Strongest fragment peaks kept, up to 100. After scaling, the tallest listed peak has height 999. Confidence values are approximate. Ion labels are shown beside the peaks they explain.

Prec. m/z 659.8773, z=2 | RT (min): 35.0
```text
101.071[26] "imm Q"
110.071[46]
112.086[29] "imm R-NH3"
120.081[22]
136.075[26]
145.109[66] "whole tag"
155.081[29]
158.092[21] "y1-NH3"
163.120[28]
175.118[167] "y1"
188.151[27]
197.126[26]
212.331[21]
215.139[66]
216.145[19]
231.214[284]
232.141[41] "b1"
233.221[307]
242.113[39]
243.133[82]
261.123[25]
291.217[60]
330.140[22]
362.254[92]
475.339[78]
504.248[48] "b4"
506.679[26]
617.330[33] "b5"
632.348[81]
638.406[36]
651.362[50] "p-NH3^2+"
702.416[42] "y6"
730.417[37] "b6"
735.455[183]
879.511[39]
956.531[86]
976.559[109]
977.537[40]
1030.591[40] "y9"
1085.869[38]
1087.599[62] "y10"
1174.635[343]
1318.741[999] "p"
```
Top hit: [iTRAQ4plex]-SGSQLLVLSDR
Estimated probability: 90%
Mods: an iTRAQ 4-plex tag on the N-terminus | Elemental formula: C53[13C]3H99N16[15N]O19 | Theoretical neutral mass: 1317.7374 Da | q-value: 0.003 | Order not shown by the fragments: S3-Q4, V7-D10

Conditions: The study's record names Triticum aestivum and Triticum turgidum subsp. durum. Conditions of this sample: material: wholemeal flour (grain); extract: total extractable protein (50% 1-propanol, Tris-HCl, DTT), tryptic peptides; itraq mix: control cultivar (114, 116) and ATI-silenced line (115, 117). enzyme=trypsin. Acquisition instrument: Q Exactive HF.